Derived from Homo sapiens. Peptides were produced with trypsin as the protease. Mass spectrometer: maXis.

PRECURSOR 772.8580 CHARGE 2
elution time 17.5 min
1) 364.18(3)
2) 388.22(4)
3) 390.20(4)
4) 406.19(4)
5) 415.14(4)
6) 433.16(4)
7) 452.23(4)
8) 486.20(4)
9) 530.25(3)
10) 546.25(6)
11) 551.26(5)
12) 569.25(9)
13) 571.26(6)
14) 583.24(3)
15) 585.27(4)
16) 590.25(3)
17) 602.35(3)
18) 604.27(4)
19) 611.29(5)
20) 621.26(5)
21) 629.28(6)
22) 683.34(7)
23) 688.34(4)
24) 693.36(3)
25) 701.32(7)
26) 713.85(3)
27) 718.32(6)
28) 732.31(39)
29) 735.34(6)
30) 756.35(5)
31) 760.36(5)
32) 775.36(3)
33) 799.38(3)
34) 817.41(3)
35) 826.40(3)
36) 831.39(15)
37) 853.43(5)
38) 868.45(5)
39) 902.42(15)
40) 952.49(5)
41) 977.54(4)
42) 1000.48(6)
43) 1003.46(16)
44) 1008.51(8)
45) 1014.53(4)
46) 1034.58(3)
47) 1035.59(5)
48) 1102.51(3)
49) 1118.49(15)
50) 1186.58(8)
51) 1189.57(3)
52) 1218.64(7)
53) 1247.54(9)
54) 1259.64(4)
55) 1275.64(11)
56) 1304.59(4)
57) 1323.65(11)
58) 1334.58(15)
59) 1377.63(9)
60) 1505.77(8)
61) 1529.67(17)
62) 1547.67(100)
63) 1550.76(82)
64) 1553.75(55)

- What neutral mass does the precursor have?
  The expression (m/z − 1.00728) × 2 evaluates to 1543.701 Da.

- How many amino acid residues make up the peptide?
  Residues: 13.

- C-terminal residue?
  Arginine, symbol R.

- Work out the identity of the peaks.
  [(406.19, "y_3"), (569.25, "y_4"), (732.31, "y_5"), (831.39, "y_6"), (902.42, "y_7"), (1003.46, "y_8"), (1118.49, "y_9"), (1247.54, "y_10")]

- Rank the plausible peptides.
  VTPEDTAVYYC[Carbamidomethyl]AR
Confidence in the match: 0.99

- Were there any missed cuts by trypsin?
  None.

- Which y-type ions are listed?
  y3, y4, y5, y6, y7, y8, y9 and y10.